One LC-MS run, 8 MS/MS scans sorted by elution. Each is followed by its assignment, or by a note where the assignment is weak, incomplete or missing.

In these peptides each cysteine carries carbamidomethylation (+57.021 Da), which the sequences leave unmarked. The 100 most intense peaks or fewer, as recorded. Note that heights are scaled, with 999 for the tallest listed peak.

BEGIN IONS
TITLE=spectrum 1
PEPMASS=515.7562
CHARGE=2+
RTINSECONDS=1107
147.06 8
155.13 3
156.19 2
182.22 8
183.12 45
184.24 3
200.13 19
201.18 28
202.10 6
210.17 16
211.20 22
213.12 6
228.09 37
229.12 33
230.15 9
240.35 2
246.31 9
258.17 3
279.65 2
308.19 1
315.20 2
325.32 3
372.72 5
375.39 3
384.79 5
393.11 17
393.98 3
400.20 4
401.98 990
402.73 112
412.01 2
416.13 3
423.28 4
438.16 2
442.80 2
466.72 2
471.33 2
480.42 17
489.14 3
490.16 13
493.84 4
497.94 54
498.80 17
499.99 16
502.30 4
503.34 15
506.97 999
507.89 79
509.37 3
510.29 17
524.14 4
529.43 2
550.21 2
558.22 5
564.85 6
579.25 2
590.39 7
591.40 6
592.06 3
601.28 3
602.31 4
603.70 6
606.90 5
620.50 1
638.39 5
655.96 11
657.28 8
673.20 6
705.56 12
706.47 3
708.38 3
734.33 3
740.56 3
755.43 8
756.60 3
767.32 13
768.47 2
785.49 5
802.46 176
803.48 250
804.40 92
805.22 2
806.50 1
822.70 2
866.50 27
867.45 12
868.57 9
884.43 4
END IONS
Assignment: IPDNTDDIK
P(correct): 0.40
Lower-ranked matches: IDPNTDDIK (prob. 0.05); another sequence or form (prob. 0.55)
The order of two neighbouring residues is in doubt.
Marked peaks (best match): {"506.97": "precursor-H2O²⁺", "401.98": "y7-H2O²⁺", "803.48": "y7-NH3", "802.46": "y7-H2O", "804.40": "y7-NH3+i", "183.12": "a2", "866.50": "b8-H2O", "211.20": "b2", "867.45": "b8-H2O+i"}

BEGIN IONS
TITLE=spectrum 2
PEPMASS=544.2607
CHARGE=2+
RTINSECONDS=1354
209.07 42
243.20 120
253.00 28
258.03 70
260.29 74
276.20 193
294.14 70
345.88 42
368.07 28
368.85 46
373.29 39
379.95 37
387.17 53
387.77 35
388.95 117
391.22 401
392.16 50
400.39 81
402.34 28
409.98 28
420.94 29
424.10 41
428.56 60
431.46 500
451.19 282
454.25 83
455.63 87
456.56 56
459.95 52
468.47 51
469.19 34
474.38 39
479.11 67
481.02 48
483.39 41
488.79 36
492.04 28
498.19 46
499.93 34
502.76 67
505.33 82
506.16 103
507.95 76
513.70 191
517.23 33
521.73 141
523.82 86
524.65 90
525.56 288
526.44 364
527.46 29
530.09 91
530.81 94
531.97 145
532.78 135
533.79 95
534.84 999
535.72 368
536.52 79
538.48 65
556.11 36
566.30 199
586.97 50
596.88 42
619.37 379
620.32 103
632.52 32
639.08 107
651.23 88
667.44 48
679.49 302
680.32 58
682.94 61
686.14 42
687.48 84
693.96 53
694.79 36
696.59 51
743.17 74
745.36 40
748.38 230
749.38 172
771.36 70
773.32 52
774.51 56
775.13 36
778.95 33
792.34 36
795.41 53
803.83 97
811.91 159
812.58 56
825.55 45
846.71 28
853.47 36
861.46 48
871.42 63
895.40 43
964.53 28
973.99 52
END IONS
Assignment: EPLEDIDEK
P(correct): 0.90
Theoretical neutral mass: 1086.5081 Da | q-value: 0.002
Marked peaks: {"534.84": "precursor-H2O²⁺", "431.46": "y7²⁺", "391.22": "y3", "619.37": "y5", "451.19": "b4-H2O", "748.38": "y6", "566.30": "b5-H2O", "276.20": "y2", "620.32": "y5+i", "392.16": "y3+i", "861.46": "y7", "209.07": "b2-H2O", "469.19": "b4"}

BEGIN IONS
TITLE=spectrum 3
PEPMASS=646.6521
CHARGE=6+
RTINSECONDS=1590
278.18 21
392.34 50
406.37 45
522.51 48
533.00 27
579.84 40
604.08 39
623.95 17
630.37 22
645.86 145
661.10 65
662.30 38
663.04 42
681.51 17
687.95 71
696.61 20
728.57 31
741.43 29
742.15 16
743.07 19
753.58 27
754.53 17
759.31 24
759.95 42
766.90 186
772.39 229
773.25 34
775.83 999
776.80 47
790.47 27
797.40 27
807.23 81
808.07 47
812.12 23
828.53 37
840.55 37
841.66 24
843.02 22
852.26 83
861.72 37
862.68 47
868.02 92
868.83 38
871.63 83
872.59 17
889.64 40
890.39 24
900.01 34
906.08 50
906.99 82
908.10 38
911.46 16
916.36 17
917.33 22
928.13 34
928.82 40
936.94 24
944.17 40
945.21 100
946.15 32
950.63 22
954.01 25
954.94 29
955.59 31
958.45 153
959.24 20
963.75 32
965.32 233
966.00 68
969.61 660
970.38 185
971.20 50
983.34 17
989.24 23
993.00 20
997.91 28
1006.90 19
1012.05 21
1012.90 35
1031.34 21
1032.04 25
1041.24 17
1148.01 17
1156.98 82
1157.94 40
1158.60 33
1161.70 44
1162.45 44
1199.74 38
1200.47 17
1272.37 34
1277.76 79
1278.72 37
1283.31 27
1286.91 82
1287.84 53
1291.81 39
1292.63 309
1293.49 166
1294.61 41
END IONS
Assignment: none found

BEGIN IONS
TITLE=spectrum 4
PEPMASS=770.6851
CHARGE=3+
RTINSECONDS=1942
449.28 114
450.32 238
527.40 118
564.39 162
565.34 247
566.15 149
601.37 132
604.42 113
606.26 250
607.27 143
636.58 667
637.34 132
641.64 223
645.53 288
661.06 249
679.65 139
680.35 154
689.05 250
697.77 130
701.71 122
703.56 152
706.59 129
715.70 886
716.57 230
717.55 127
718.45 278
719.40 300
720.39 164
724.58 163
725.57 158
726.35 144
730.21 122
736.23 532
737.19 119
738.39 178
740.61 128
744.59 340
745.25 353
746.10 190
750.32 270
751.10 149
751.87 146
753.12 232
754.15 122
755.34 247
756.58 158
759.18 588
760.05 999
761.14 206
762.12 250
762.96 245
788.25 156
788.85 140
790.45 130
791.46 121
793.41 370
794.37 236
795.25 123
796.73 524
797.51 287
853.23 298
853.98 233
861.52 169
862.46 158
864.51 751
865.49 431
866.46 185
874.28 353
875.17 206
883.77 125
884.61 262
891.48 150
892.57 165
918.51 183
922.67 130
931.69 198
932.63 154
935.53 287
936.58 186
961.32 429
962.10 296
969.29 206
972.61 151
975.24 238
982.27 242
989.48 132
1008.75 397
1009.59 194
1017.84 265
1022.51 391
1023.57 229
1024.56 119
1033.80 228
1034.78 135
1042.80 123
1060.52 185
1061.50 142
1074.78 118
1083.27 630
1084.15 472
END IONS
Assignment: unidentified

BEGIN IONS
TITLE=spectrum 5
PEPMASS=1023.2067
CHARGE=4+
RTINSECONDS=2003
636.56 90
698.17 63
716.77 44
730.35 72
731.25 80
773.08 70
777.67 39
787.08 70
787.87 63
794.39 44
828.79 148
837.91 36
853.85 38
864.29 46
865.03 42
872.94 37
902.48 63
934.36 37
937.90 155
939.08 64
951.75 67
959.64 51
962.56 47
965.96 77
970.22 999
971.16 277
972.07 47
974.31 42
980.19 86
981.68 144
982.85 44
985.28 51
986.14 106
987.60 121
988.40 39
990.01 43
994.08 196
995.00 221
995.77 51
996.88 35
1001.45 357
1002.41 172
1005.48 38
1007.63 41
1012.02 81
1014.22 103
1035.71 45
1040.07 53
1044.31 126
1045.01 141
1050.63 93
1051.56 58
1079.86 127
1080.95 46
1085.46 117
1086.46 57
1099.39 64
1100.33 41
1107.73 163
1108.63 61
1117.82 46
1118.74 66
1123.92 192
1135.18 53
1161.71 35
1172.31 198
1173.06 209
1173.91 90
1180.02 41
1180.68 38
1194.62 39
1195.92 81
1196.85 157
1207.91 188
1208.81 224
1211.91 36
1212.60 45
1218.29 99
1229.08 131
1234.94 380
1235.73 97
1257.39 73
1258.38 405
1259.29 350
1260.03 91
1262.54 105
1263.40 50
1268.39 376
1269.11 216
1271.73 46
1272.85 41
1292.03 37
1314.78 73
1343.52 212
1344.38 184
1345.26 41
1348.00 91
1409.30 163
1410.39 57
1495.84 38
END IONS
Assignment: no confident match

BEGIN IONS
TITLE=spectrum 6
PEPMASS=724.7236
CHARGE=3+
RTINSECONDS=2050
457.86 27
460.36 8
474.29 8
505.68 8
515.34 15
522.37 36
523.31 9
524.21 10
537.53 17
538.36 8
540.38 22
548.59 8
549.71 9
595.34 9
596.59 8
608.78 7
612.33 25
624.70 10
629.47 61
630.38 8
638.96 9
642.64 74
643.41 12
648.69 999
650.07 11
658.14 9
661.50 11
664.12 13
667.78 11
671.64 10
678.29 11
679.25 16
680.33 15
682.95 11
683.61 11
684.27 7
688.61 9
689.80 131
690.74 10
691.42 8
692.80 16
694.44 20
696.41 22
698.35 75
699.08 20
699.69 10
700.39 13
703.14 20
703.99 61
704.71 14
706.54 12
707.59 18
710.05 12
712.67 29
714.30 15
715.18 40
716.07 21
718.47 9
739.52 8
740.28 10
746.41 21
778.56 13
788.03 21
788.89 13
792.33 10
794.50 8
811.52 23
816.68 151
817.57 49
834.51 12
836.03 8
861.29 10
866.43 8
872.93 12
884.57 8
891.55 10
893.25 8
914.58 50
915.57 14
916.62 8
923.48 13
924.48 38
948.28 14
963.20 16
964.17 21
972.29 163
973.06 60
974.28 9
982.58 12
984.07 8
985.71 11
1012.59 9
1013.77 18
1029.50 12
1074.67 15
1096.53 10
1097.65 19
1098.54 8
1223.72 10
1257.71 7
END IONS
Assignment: unidentified

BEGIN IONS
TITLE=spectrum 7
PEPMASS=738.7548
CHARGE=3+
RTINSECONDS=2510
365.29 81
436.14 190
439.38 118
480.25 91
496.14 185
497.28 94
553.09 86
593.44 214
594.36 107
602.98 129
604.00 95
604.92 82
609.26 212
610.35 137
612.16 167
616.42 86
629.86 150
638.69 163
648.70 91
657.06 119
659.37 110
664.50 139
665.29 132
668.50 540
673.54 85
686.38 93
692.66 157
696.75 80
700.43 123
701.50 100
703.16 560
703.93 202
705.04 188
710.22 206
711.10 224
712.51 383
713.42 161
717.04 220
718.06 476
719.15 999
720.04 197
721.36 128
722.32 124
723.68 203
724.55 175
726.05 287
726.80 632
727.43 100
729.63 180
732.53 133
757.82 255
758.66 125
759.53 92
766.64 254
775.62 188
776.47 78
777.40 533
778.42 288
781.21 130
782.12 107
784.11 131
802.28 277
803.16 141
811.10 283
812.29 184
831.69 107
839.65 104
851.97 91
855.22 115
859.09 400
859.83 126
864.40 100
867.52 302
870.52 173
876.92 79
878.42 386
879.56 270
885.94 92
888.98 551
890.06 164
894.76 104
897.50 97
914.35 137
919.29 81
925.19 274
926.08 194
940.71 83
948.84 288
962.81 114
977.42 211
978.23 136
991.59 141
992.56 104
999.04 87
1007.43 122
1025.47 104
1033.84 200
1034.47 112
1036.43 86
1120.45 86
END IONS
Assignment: unassigned

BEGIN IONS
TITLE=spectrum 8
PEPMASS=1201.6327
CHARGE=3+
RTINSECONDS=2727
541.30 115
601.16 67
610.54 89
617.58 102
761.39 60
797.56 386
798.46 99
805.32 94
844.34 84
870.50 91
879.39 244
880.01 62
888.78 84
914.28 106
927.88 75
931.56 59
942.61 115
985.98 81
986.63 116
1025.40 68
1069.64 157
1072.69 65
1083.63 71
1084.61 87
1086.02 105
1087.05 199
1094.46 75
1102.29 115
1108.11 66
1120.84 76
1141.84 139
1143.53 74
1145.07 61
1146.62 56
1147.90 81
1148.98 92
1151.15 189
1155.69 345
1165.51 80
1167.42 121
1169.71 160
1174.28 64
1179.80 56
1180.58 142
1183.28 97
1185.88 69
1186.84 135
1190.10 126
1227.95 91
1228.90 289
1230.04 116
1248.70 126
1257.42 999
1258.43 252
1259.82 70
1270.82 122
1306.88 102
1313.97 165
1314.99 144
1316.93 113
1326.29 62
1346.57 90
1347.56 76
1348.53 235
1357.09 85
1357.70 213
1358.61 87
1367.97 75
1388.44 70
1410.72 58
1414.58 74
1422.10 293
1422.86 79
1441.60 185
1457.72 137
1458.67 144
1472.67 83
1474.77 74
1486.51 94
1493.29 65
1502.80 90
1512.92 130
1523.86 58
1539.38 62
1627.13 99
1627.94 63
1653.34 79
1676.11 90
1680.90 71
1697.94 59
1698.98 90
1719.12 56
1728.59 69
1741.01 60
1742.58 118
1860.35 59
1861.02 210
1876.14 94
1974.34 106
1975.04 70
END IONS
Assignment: no reliable match

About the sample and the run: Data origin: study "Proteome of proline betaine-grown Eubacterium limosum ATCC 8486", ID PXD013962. The sample was taken from Eubacterium limosum. The sample was digested using trypsin. Measured on Orbitrap Fusion. MS2 resolution: low (0.5 m/z tolerance).